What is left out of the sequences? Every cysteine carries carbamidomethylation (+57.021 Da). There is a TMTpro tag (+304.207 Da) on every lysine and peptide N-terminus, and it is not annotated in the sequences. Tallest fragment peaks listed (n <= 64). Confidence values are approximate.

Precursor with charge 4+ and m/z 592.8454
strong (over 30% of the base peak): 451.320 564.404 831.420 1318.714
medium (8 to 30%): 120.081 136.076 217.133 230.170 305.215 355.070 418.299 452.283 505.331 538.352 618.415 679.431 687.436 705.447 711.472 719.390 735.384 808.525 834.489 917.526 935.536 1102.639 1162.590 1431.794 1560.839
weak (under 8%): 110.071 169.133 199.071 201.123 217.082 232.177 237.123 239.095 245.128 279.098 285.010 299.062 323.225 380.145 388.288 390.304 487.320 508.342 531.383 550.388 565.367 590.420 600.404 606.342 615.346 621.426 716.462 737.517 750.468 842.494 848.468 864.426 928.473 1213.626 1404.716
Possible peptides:
- KYSDTDIEPFLK	99%
Modified residues: only the fixed ones
Chemical formula: C91[13C]21H177N17[15N]6O31
Calculated monoisotopic mass: 2367.3507 Da
Precursor mass error: +0.7 ppm
Intensity explained: 45%
Protein: Cytoskeleton-associated protein 5 (Ckap5, A2AGT5)
Residues: 1859-1870
Precursor neutral mass: 2367.352 Da
Order not fixed by the main ion series: Y2-D4, T5-D6
Fragment annotation:
immonium F 120.081
immonium Y 136.076
internal DT-H2O 199.071
internal DT 217.082
internal PF-CO 217.133
internal PF 245.128
whole tag 305.215
y1 451.320
y2 564.404
y3 711.472
b1 737.517
y4 808.525
b4 1102.639
b6 1318.714
b7 1431.794
b8 1560.839

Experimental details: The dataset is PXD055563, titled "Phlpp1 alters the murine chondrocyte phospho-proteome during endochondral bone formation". The sample derives from Mus musculus. Conditions of this sample: material: chondrocytes; extract: total protein (unenriched); fraction: 08. Digestion was done with trypsin. Data were collected on Orbitrap Fusion Lumos.